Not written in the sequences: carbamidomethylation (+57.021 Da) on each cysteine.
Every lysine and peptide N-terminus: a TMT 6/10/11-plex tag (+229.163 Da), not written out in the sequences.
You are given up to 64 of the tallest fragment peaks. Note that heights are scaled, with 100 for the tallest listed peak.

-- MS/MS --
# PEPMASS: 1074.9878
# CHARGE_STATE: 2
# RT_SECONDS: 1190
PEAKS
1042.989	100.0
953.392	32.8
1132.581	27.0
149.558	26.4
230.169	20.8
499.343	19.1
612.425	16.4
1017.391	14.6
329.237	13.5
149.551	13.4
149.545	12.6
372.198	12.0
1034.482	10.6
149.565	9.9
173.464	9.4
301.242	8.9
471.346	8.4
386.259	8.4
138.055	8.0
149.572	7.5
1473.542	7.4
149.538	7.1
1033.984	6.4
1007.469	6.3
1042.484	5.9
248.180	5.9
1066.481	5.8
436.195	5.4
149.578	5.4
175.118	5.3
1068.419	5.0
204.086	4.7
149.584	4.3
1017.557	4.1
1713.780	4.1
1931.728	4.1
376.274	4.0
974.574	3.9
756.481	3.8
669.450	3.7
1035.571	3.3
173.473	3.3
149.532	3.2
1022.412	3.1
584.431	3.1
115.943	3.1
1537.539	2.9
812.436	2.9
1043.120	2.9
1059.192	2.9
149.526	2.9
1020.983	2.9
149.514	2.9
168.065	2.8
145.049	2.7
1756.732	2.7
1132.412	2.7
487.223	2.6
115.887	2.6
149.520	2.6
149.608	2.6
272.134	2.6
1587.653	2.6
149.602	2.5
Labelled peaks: 175.118: y1 | 230.169: cleaved tag | 272.134: y2-NH3 | 301.242: a1 | 329.237: b1 | 372.198: y3-CH4SO | 386.259: b2 | 436.195: y3 | 471.346: a3 | 487.223: y4-CH4SO | 499.343: b3 | 584.431: a4 | 612.425: b4 | 669.450: b5 | 756.481: b6 | 953.392: y8-CH4SO | 1017.391: y8 | 1017.557: b8 | 1042.989: p-CH4SO²⁺ | 1066.481: p-NH3²⁺ | 1068.419: y9-CH4SO | 1132.412: y9 | 1132.581: b9 | 1473.542: y13-CH4SO | 1537.539: y13 | 1713.780: b14 | 1756.732: y16-CH4SO
Rank 1: VGLIGSCTN[Deamidated]SSYEDM[Oxidation]NR
Certainty: secure
Modifications: deamidation on N9 and oxidation on M15
Protein: Aconitate hydratase, mitochondrial (CTHT_0048840, G0SB45)
Taxon: Chaetomium thermophilum
Precursor neutral mass: 2147.961 Da
Order taken from the database: C7-T8, S10-D14, M15-N16

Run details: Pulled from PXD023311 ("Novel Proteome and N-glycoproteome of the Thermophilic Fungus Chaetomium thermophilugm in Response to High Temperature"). Biological source: Thermochaetoides thermophila. The sample: strain: CGMCC 3.17990; material: mycelium; medium: CCM medium; time: 3 days growth; temperature: 30, 50 and 55 °C mixed in one TMT set; fraction: 8. The protease used was trypsin. Tandem mass spectra were obtained on Q Exactive Plus by means of HCD fragmentation.